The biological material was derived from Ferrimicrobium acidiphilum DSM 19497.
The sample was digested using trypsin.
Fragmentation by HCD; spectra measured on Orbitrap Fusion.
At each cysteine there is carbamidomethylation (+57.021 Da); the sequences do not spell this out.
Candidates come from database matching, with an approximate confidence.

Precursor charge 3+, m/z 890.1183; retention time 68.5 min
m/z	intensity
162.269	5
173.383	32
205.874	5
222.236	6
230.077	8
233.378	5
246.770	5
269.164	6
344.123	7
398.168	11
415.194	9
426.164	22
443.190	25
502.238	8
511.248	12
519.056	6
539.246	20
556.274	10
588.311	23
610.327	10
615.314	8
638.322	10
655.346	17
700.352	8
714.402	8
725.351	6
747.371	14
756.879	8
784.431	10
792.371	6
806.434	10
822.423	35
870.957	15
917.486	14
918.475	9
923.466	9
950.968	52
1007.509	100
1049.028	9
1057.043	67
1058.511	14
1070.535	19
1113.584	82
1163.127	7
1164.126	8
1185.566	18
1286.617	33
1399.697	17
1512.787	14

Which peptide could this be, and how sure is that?
GGDNVLVLCEVLLTDFTPHPTNTR - 0.99

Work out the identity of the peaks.
y(17)++: 1007.509
y(19)++: 1113.584
y(18)++: 1057.043
y(16)++: 950.968
y(7): 822.423
y(11): 1286.617
b(5): 443.190
y(5): 588.311
b(5)-NH3: 426.164
b(6)-NH3: 539.246
y(9): 1070.535
y(10): 1185.566
b(7): 655.346
y(12): 1399.697
y(15)++: 870.957
y(13): 1512.787
b(6): 556.274
b(7)-NH3: 638.322
y(14)++: 806.434
a(5): 415.194
y(8): 923.466
b(3): 230.077
y(12)++: 700.352
b(4): 344.123
y(20)++: 1163.127

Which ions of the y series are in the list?
y5, y7, y8, y9, y10, y11, y12, y13, y14, y15, y16, y17, y18, y19 and y20.

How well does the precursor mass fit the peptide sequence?
Theoretical m/z 890.1182; mass error +0.2 ppm.

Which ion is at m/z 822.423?
At m/z 822.423: y(7), corresponding to the last 7 residues (PHPTNTR), charge 1+.